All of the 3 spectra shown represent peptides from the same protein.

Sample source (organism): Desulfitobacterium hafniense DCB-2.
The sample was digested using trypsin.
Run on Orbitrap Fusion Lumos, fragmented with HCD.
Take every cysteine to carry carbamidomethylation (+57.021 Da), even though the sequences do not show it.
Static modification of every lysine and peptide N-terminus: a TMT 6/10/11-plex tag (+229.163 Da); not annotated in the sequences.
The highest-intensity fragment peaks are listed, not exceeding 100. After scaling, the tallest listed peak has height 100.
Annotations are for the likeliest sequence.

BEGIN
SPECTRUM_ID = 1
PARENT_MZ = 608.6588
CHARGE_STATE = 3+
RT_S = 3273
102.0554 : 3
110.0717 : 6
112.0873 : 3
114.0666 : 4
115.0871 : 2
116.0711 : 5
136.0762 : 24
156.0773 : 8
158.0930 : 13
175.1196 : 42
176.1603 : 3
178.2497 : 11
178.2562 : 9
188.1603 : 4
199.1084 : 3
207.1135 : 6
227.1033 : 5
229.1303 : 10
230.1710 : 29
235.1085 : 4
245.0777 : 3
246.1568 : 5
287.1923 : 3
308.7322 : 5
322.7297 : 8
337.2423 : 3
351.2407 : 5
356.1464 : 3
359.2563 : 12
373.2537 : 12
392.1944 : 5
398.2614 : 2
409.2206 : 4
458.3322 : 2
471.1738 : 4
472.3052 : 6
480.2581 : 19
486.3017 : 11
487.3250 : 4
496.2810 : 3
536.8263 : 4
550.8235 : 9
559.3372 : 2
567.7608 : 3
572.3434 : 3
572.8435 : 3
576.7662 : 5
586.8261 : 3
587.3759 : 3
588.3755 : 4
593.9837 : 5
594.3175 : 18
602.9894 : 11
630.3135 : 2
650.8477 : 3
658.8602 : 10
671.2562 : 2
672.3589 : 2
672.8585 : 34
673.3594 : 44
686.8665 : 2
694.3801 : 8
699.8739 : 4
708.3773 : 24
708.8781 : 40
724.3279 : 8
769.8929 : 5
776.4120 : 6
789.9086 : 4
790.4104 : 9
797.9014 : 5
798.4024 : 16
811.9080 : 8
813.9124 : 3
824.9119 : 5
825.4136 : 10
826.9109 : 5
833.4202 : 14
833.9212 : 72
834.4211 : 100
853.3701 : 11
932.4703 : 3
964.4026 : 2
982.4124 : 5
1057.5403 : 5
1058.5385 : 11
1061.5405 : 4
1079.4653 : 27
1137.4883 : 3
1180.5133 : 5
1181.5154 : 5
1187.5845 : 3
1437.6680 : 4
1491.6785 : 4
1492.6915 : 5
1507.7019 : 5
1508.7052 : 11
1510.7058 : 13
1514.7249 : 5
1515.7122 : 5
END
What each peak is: [(175.12, "y1 +R"), (246.16, "y2 +A"), (409.22, "y3 +Y"), (480.26, "y4 +A"), (724.33, "y6 +DE"), (853.37, "y7 +E"), (982.41, "y8 +E"), (1079.47, "y9 +P"), (1180.51, "y10 +T"), (287.19, "b1 +G"), (322.73, "b2^2 +K"), (373.25, "b3^2 +T"), (486.30, "b5^2 +PE"), (550.82, "b6^2 +E"), (672.86, "b8^2 +DE"), (708.38, "b9^2 +A"), (789.91, "b10^2 +Y"), (158.09, "y1-NH3"), (229.13, "y2-NH3"), (392.19, "y3-NH3"), (964.40, "y8-H2O"), (356.15, "int(PEE)"), (471.17, "int(PEED)"), (671.26, "int(PEEDEA)"), (102.06, "imm(E)"), (112.09, "imm(R-NH3)"), (136.08, "imm(Y)"), (230.17, "cleaved tag"), (673.36, "b8^2+i"), (708.88, "b9^2+i"), (1181.52, "y10+i")]
Candidate sequences:
#1 GKTPEEDEAYAR (prob. 0.99)

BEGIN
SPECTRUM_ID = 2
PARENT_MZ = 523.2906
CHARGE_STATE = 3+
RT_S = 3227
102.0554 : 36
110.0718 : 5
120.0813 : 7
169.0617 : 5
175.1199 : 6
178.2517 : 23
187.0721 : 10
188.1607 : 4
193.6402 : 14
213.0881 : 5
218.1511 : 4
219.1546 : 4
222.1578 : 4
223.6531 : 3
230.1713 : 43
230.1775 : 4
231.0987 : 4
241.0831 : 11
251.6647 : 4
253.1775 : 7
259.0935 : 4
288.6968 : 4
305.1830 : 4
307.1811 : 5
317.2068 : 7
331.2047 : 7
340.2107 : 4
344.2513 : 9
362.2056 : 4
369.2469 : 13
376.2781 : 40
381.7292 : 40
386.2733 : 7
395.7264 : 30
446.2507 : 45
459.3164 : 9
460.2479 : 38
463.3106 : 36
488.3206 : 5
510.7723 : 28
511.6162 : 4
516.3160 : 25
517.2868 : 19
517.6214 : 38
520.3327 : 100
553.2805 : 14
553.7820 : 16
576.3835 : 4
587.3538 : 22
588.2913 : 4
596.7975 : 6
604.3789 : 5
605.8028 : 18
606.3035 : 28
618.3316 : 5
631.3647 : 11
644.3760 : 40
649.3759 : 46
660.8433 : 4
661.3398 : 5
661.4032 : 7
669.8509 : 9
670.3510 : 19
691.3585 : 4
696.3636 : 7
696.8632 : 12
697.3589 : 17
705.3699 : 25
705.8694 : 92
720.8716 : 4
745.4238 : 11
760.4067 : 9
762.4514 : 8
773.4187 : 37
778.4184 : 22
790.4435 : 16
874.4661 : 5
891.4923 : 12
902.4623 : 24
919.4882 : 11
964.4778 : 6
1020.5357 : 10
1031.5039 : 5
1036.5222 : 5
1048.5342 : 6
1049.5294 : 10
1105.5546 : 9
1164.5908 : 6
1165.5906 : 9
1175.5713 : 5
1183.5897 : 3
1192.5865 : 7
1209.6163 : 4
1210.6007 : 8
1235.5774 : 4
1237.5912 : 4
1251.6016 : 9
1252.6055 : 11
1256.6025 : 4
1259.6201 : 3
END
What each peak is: [(376.28, "y1 +K"), (463.31, "y2 +S"), (520.33, "y3 +G"), (649.38, "y4 +E"), (778.42, "y5 +E"), (964.48, "y7 +GE"), (386.27, "b1 +R"), (193.64, "b1^2"), (604.38, "b3 +FA"), (661.40, "b4 +G"), (331.20, "b4^2"), (790.44, "b5 +E"), (395.73, "b5^2"), (919.49, "b6 +E"), (460.25, "b6^2"), (1048.53, "b7 +E"), (1105.55, "b8 +G"), (553.28, "b8^2"), (1192.59, "b9 +S"), (596.80, "b9^2"), (251.66, "y3-H2O^2"), (631.36, "y4-H2O"), (760.41, "y5-H2O"), (1164.59, "y9-H2O"), (516.32, "b2-NH3"), (587.35, "b3-NH3"), (644.38, "b4-NH3"), (773.42, "b5-NH3"), (902.46, "b6-NH3"), (1031.50, "b7-NH3"), (576.38, "a3"), (762.45, "a5"), (891.49, "a6"), (1020.54, "a7"), (517.29, "precursor-H2O^3"), (169.06, "int(GE-H2O)"), (187.07, "int(GE)"), (231.10, "int(EE-CO)"), (241.08, "int(EE-H2O)"), (259.09, "int(EE)"), (102.06, "imm(E)"), (120.08, "imm(F)"), (230.17, "cleaved tag"), (553.78, "b8^2+i")]
Candidate sequences:
#1 RFAGEEEGSK (prob. 0.99)

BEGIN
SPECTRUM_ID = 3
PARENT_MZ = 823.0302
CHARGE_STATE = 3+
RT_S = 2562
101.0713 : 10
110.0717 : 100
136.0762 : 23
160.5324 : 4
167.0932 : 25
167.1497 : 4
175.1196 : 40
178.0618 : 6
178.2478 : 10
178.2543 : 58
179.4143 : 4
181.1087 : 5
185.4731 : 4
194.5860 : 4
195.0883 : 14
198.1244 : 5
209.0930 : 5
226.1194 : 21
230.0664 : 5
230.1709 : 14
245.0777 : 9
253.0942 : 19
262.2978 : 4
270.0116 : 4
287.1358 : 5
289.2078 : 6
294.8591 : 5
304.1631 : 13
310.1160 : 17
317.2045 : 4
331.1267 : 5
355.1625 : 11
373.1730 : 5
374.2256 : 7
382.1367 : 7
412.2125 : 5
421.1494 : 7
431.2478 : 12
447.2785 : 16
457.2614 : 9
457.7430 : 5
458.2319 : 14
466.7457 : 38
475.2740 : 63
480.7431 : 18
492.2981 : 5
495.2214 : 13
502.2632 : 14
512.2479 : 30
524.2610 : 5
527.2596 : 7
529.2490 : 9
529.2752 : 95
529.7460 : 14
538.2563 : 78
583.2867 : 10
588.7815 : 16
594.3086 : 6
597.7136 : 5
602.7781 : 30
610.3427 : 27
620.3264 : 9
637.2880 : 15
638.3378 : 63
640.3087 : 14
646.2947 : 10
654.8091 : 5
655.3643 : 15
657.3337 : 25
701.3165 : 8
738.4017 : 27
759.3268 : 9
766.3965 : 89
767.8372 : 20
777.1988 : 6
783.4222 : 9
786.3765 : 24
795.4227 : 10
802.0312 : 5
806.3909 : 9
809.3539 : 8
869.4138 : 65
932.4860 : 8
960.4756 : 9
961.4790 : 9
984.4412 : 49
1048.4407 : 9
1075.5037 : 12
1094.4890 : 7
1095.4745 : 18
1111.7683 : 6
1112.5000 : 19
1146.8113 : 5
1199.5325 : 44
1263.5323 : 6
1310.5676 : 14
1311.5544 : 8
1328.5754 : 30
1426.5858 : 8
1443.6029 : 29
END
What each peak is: [(175.12, "y1 +R"), (304.16, "y2 +E"), (529.28, "y4 +PQ"), (657.33, "y5 +Q"), (786.38, "y6 +E"), (1048.44, "y8 +DM(ox)"), (1263.53, "y10 +SQ"), (317.20, "b1 +S"), (374.23, "b2 +G"), (475.27, "b3 +T"), (638.34, "b4 +Y"), (766.40, "b5 +Q"), (960.48, "b7 +GH"), (480.74, "b7^2"), (1075.50, "b8 +D"), (538.26, "b8^2"), (602.78, "b9^2 +E"), (646.29, "b10^2 +S"), (767.84, "b12^2 +QD"), (287.14, "y2-NH3"), (512.25, "y4-NH3"), (640.31, "y5-NH3"), (869.41, "y7-CH4SO"), (984.44, "y8-CH4SO"), (1112.50, "y9-CH4SO"), (1199.53, "y10-CH4SO"), (1328.58, "y11-CH4SO"), (1443.60, "y12-CH4SO"), (457.26, "b3-H2O"), (620.33, "b4-H2O"), (806.39, "b6-NH3"), (529.25, "b8-H2O^2"), (529.75, "b8-NH3^2"), (637.29, "b10-H2O^2"), (701.32, "b11-H2O^2"), (759.33, "b12-NH3^2"), (289.21, "a1"), (447.28, "a3"), (610.34, "a4"), (738.40, "a5"), (932.49, "a7"), (167.09, "int(GH-CO)"), (195.09, "int(GH)"), (198.12, "int(QP-CO)"), (226.12, "int(QP)"), (245.08, "int(DE)"), (253.09, "int(HD)"), (310.12, "int(GHD)"), (331.13, "int(SQD)"), (355.16, "int(EQP)"), (382.14, "int(HDE)"), (101.07, "imm(Q)"), (110.07, "imm(H)"), (136.08, "imm(Y)"), (230.17, "cleaved tag"), (961.48, "b7+i")]
Candidate sequences:
#1 SGTYQGHDESQDM(ox)EQPQER (prob. 0.99)

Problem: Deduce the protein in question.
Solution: aminodeoxychorismate synthase (Dhaf_4443, B8FVP6).

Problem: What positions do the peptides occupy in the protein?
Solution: RFAGEEEGSK (265-274), SGTYQGHDESQDMEQPQER (428-446), GKTPEEDEAYAR (544-555).

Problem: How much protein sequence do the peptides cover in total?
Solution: 41 of 721 residues, which is 6%.